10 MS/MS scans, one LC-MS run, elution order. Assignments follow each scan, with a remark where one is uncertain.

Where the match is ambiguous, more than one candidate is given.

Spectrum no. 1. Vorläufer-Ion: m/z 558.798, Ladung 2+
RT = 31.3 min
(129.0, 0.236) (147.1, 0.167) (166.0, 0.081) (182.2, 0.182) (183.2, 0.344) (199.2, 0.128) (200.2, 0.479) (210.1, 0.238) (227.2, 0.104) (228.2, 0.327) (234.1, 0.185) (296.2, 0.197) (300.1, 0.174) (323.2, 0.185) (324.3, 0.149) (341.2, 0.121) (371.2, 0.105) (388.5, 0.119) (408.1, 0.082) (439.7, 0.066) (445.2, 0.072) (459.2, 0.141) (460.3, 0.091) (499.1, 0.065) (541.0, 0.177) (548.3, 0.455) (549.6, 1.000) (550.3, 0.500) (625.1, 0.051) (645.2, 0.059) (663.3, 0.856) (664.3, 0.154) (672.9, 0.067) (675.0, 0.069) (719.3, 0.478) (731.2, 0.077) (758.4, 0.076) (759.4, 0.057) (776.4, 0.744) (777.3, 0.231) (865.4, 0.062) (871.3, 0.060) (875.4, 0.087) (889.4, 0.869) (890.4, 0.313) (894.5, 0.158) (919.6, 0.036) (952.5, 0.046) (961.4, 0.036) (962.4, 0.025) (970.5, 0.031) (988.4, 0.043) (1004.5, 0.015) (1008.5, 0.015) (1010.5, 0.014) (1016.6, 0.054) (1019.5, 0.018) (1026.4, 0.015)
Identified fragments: 147.1: y1 +K, 234.1: y2 +S, 548.3: y5 +GQE, 663.3: y6 +N[Deamidated], 776.4: y7 +L, 889.4: y8 +I, 445.2: y8 2+, 988.4: y9 +V, 228.2: b2 +QV, 341.2: b3 +I, 970.5: b9, 129.0: y1-H2O, 645.2: y6-H2O, 758.4: y7-H2O, 871.3: y8-H2O, 210.1: b2-H2O, 323.2: b3-H2O, 865.4: b8-H2O, 952.5: b9-H2O, 200.2: a2, 549.6: parent-H2O 2+, 664.3: y6 isotope, 777.3: y7 isotope, 890.4: y8 isotope
Sequence: QVILN[Deamidated]GQESK [probable, 95%]
Species: Danio rerio

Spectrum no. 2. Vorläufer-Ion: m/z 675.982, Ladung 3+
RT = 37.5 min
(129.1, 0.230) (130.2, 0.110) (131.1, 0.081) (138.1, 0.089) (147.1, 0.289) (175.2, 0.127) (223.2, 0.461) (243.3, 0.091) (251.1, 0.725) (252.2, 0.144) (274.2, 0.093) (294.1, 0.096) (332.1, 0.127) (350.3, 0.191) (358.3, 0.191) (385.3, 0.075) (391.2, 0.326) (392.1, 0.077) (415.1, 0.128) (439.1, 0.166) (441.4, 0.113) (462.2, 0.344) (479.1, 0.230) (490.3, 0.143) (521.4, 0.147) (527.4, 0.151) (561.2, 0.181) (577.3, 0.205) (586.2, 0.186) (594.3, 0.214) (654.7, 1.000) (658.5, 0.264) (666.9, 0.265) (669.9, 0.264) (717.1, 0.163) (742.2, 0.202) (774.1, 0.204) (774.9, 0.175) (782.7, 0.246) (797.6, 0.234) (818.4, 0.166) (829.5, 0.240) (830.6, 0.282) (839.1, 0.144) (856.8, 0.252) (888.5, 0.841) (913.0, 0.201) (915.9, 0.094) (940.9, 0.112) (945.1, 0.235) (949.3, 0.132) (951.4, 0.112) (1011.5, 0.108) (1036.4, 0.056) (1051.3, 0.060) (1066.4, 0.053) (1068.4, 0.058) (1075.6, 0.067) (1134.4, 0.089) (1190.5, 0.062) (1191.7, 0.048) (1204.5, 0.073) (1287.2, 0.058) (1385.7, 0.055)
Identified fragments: 147.1: y1 +K, 294.1: y2 +F, 391.2: y3 +P, 462.2: y4 +A, 577.3: y5 +D, 829.5: y7 +HD, 415.1: y7 2+, 1075.6: y9 +M[Oxidation]V, 1190.5: y10 +D, 717.1: y12 2+ +NK, 839.1: y14 2+ +EN[Deamidated], 888.5: y15 2+ +V, 945.1: y16 2+ +L, 251.1: b2 +HL, 350.3: b3 +V, 479.1: b4 +E, 594.3: b5 +N[Deamidated], 951.4: b8 +NKD, 782.7: b13 2+, 129.1: y1-H2O, 223.2: a2, 818.4: b14 2+ or b7-H2O, 392.1: y3 isotope, 1191.7: y10 isotope
Sequence: HLVEN[Deamidated]NKDM[Oxidation]VHDDAPFK [probable, 90%]; HLVENN[Deamidated]KDM[Oxidation]VHDDAPFK [unlikely, 5%]
The doubt is over which residue is modified.
Species: Danio rerio

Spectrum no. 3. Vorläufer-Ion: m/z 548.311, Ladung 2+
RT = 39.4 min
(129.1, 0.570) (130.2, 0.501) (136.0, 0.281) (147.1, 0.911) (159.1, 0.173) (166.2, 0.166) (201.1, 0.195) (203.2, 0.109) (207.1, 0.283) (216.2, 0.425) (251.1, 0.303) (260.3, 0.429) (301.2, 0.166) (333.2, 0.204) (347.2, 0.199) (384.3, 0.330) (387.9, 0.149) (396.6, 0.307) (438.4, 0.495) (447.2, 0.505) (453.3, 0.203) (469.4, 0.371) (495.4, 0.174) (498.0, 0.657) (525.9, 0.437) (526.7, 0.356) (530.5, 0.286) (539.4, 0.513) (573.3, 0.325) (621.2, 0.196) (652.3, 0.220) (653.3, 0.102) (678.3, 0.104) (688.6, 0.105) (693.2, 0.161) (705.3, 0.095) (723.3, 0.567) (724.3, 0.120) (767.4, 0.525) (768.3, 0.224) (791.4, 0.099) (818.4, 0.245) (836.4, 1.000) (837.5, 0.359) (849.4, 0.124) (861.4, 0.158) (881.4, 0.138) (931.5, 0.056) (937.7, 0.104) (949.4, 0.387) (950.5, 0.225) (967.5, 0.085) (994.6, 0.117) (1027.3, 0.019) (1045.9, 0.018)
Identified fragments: 147.1: y1 +K, 260.3: y2 +L, 573.3: y5 +EAL, 767.4: y6 +H[Carbamidomethyl], 384.3: y6 2+, 469.4: y8 2+ +GI, 994.6: y9 +G, 498.0: y9 2+, 159.1: b2 +TG, 216.2: b3 +G, 652.3: b6 +IH[Carbamidomethyl]E, 723.3: b7 +A, 836.4: b8 +L, 949.4: b9 +L, 129.1: y1-H2O, 705.3: b7-H2O, 818.4: b8-H2O, 931.5: b9-H2O, 301.2: a4, 539.4: parent-H2O 2+, 653.3: b6 isotope, 724.3: b7 isotope, 768.3: y6 isotope, 837.5: b8 isotope, 950.5: b9 isotope
Sequence: TGGIH[Carbamidomethyl]EALLK [likely, 75%]; other [unlikely, 25%]

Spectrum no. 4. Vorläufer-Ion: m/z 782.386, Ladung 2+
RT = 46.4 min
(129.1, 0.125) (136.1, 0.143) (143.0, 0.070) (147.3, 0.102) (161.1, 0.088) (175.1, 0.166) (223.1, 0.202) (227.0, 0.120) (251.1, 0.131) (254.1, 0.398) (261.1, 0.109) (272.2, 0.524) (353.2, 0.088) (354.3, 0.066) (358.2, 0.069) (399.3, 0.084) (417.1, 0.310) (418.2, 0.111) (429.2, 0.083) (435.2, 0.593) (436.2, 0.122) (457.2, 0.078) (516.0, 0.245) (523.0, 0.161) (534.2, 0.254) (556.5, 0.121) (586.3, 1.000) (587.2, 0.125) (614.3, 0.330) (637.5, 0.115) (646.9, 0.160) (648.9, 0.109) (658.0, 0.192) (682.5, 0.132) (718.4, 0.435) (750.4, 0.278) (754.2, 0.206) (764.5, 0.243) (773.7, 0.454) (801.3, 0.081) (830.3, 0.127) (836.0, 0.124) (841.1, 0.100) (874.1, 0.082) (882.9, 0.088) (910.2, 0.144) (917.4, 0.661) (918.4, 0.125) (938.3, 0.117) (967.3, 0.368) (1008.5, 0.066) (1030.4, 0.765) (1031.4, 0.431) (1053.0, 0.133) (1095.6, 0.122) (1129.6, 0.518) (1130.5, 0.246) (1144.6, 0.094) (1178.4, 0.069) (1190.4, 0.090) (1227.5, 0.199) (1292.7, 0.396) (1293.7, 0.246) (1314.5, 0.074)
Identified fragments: 175.1: y1 +R, 586.3: y5, 830.3: y7 +ED, 917.4: y8 +S, 1030.4: y9 +I, 516.0: y9 2+, 1129.6: y10 +V, 1292.7: y11 +Y, 646.9: y11 2+, 272.2: b2 +[Acetyl]-TQ, 435.2: b3 +Y, 534.2: b4 +V, 254.1: b2-H2O, 417.1: b3-H2O, 773.7: parent-H2O 2+, 136.1: imm. Y, 418.2: b3-H2O isotope, 436.2: b3 isotope, 587.2: y5 isotope, 918.4: y8 isotope, 1031.4: y9 isotope, 1130.5: y10 isotope, 1293.7: y11 isotope
Sequence: [Acetyl]-TQYVISEDPKADR [probable, 85%]; other [unlikely, 15%]
Species: Danio rerio

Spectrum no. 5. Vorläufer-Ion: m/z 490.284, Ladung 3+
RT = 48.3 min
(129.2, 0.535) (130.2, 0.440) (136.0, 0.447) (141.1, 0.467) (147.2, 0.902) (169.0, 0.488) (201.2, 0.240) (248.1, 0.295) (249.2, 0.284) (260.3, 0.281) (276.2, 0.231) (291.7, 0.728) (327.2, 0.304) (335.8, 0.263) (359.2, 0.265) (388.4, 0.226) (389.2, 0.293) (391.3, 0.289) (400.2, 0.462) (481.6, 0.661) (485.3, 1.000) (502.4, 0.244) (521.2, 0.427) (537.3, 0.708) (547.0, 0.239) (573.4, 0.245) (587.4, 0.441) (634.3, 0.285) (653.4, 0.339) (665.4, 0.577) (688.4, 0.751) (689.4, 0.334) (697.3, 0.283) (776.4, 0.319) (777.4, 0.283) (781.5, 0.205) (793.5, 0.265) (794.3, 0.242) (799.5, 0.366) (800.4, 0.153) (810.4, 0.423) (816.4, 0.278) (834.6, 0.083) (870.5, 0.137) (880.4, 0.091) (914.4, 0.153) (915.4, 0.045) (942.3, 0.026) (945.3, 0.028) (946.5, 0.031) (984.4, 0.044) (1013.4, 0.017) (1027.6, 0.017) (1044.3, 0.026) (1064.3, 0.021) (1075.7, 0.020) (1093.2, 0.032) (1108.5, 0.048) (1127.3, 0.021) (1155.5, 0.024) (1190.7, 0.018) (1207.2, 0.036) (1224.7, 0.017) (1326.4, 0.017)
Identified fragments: 147.2: y1 +K, 260.3: y2 +L, 359.2: y3 +V, 587.4: y5 +VE, 688.4: y6 +T, 816.4: y7 +Q, 485.3: b4, 291.7: b5 2+ +P, 653.4: b6 +A, 327.2: b6 2+, 781.5: b7 +Q, 391.3: b7 2+, 129.2: y1-H2O, 335.8: y6-H2O 2+, 870.5: y8-NH3, 547.0: b10-H2O 2+, 689.4: y6 isotope
Sequence: [Carbamidomethyl]-IKDAPAQTVEVLK [possible, 45%]; IK[Carbamidomethyl]DAPAQTVEVLK [unlikely, 15%]; IKD[Carbamidomethyl]APAQTVEVLK [unlikely, 10%]; other [unlikely, 30%]
The doubt is over which residue is modified.

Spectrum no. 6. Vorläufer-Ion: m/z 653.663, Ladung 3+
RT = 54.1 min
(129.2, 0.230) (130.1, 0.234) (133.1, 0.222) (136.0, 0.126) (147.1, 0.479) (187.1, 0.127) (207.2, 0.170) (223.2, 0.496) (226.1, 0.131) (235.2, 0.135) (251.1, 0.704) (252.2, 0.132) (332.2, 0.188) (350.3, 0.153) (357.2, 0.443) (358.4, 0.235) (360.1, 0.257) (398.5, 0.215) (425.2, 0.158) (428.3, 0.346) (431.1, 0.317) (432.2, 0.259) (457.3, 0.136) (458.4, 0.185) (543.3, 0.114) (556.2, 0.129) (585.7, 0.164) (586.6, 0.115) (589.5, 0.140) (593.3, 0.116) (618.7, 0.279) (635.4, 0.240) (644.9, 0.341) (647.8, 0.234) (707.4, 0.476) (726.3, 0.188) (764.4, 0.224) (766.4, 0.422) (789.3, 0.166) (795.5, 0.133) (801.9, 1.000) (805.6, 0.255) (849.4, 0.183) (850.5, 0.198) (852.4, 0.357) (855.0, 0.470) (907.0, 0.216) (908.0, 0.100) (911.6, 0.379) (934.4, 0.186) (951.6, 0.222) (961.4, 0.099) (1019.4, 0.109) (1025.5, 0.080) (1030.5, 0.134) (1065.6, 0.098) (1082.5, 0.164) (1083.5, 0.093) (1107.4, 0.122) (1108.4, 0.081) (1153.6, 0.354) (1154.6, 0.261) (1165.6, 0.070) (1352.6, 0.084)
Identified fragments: 147.1: y1 +K, 357.2: y3 +PL, 428.3: y4 +A, 543.3: y5 +D, 852.4: y7 +H[Carbamidomethyl]D, 951.6: y8 +V, 1082.5: y9 +M, 1153.6: y10 +A, 805.6: y14 2+, 855.0: y15 2+ +V, 911.6: y16 2+ +L, 251.1: b2 +HL, 350.3: b3 +V, 593.3: b5 +EN, 707.4: b6 +N, 766.4: b13 2+, 801.9: b14 2+ +A, 850.5: b15 2+ +P, 907.0: b16 2+ +L, 129.2: y1-H2O, 130.1: y1-NH3, 934.4: y8-NH3, 332.2: b3-H2O, 789.3: b7-NH3, 223.2: a2, 647.8: parent-H2O 3+, 1083.5: y9 isotope, 1154.6: y10 isotope
Sequence: HLVENNVAMVH[Carbamidomethyl]DDAPLK [possible, 50%]; HLVENNVAMVHD[Carbamidomethyl]DAPLK [unlikely, 20%]; other [unlikely, 30%]
The doubt is over which residue is modified.

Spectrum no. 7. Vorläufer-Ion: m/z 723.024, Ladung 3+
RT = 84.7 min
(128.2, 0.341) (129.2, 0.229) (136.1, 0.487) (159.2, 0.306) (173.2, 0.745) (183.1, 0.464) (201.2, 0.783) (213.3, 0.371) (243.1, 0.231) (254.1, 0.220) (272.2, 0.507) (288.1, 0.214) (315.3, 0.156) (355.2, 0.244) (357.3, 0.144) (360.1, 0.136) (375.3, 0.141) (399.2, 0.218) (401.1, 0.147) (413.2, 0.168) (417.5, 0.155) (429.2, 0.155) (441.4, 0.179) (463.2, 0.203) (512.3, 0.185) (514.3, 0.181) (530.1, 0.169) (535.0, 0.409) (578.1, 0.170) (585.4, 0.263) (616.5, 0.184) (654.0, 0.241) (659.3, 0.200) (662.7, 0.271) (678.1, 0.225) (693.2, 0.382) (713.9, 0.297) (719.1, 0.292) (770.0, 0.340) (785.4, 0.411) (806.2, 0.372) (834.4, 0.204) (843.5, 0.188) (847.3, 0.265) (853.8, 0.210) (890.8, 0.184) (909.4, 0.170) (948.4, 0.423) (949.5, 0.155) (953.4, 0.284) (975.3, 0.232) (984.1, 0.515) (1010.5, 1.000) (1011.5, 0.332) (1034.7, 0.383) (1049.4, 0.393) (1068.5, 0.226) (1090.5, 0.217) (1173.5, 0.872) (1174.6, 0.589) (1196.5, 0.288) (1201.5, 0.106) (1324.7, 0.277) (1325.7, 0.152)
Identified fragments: 413.2: y3 +HEK, 514.3: y4 +T, 585.4: y5 +A, 785.4: y7 +SL, 948.4: y8 +Y, 1049.4: y9 +T, 1196.5: y10 +M[Oxidation], 1324.7: y11 +Q, 662.7: y11 2+, 770.0: y13 2+ +TI, 834.4: y14 2+ +E, 890.8: y15 2+ +L, 984.1: y17 2+ +AD, 1034.7: y18 2+ +T, 201.2: b2 +VT, 272.2: b3 +A, 315.3: b6 2+ +DLE, 843.5: b8 +TI, 654.0: y11-H2O 2+, 254.1: b3-H2O, 1201.5: b11-H2O, 173.2: a2, 136.1: imm. Y, 949.5: y8 isotope, 1325.7: y11 isotope
Sequence: VTADLETIQM[Oxidation]TYSLATHEK [confident, 99%]
Species: Danio rerio

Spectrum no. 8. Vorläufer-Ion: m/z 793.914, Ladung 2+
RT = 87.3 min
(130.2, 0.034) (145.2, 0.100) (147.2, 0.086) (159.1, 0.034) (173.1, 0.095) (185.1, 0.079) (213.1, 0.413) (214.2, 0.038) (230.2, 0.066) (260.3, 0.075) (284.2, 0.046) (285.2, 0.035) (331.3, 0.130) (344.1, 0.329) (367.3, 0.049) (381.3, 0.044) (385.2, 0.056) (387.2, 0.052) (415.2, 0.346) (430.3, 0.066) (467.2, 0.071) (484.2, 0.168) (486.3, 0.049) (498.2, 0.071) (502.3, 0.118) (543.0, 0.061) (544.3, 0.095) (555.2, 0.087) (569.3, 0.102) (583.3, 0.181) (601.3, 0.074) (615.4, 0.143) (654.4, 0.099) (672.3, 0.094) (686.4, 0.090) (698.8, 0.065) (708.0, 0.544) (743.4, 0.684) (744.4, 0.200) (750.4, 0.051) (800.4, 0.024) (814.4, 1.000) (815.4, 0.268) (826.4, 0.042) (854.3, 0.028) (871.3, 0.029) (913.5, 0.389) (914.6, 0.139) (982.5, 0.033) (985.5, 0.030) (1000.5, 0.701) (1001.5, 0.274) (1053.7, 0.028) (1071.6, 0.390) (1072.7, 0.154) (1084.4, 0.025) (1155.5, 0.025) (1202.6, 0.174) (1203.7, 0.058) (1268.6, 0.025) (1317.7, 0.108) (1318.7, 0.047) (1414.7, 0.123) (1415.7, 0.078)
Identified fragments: 147.2: y1 +K, 260.3: y2 +I, 331.3: y3 +A, 430.3: y4 +V, 544.3: y5 +N, 615.4: y6 +A, 686.4: y7 +A, 743.4: y8 +G, 814.4: y9 +A, 913.5: y10 +V, 1000.5: y11 +S, 1071.6: y12 +A, 1202.6: y13 +M, 1317.7: y14 +D, 1414.7: y15 +P, 708.0: y15 2+, 173.1: b2 +TA, 385.2: b4 +PD, 130.2: y1-NH3, 982.5: y11-H2O, 1053.7: y12-H2O, 367.3: b4-H2O, 498.2: b5-H2O, 569.3: b6-H2O, 826.4: b9-H2O, 145.2: a2, 744.4: y8 isotope, 815.4: y9 isotope, 914.6: y10 isotope, 1001.5: y11 isotope, 1072.7: y12 isotope, 1203.7: y13 isotope, 1318.7: y14 isotope, 1415.7: y15 isotope
Sequence: TAPDMASVAGAANVAIK [confident, 99%]

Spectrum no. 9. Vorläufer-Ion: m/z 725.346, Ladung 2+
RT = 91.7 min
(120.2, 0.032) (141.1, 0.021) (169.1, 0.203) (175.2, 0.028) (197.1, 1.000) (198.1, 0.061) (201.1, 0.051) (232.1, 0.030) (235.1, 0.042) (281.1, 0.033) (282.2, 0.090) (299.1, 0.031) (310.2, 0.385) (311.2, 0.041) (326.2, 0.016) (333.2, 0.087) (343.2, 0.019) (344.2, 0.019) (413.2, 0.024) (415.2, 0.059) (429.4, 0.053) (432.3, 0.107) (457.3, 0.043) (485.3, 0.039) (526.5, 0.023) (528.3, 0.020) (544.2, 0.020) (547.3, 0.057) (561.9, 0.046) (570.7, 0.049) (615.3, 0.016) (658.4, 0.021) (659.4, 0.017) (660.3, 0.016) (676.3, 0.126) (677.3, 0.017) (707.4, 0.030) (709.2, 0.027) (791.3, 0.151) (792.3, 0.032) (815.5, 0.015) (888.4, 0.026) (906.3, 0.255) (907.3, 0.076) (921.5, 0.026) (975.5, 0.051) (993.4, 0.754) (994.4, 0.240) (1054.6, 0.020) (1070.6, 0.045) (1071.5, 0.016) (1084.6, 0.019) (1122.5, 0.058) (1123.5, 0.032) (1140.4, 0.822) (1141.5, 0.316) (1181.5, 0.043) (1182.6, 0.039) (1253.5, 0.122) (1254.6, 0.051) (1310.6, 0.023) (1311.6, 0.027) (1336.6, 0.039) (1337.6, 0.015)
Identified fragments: 175.2: y1 +R, 232.1: y2 +G, 333.2: y3 +T, 432.3: y4 +V, 547.3: y5 +D, 676.3: y6 +E, 791.3: y7 +D, 906.3: y8 +D, 993.4: y9 +S, 1140.4: y10 +F, 570.7: y10 2+, 1253.5: y11 +I, 1310.6: y12 +G, 197.1: b2 +[Delta:H(2)C(2)]-IG, 310.2: b3 +I, 457.3: b4 +F, 544.2: b5 +S, 415.2: y4-NH3, 658.4: y6-H2O, 888.4: y8-H2O, 975.5: y9-H2O, 1122.5: y10-H2O, 169.1: a2, 282.2: a3, 429.4: a4, 120.2: imm. F, 677.3: y6 isotope, 792.3: y7 isotope, 907.3: y8 isotope, 994.4: y9 isotope, 1141.5: y10 isotope, 1254.6: y11 isotope
Sequence: [Delta:H(2)C(2)]-IGIFSDDEDVTGR [probable, 90%]
Species: Danio rerio

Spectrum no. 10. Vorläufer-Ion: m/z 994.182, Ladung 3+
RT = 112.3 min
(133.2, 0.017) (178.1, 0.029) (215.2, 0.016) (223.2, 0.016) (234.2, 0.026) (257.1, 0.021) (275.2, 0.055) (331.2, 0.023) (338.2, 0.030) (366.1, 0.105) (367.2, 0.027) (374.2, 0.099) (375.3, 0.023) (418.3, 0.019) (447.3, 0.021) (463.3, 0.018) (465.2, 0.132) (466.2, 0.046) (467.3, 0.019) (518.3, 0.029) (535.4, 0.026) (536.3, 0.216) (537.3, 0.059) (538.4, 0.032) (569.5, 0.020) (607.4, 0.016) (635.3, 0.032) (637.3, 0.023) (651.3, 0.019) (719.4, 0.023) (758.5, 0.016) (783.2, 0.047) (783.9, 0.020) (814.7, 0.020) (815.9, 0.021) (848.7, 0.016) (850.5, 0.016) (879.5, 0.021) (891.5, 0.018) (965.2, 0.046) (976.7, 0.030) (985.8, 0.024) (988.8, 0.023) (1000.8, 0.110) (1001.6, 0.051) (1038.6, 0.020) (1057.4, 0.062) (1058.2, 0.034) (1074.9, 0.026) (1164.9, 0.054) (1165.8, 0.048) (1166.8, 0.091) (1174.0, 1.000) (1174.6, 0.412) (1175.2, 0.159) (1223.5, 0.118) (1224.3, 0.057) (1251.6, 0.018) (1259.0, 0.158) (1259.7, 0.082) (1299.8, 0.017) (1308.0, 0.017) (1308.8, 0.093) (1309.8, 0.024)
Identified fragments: 234.2: y2 +SK, 418.3: y4 +AI, 719.4: y7 +ATE, 1174.0: y21 2+, 1223.5: y22 2+ +V, 1259.0: y23 2+ +A, 366.1: b2 +[Acetyl]-YC[Carbamidomethyl], 465.2: b3 +V, 536.3: b4 +A, 635.3: b5 +V, 985.8: y18-H2O 2+, 447.3: b3-H2O, 518.3: b4-H2O, 178.1: a1, 338.2: a2, 1308.8: y12 or b23-H2O 2+, 367.2: b2 isotope, 466.2: b3 isotope, 537.3: b4 isotope
Sequence: [Acetyl]-YC[Carbamidomethyl]VAVPTC[Carbamidomethyl]PAELLRPIHEIATEAISK [possible, 40%]; other [possible, 60%]

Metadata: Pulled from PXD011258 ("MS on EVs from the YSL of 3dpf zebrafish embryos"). The sample was sourced from Danio rerio. The study characterises extracellular vesicles (exosomes) in zebrafish using CD63-pHluorin as a marker. EVs from cultured zebrafish fibroblasts were profiled first. Then EVs from dissociated 3 dpf embryos expressing CD63-pHluorin in the yolk syncytial layer were enriched by GFP-trap and compared with a background pull-down from non-expressing control embryos. Recorded for this sample: material: extracellular vesicles. The proteins had been digested by trypsin. Data were collected with HCD fragmentation on LTQ Orbitrap. The fragment scans are low resolution (about ±0.5 m/z).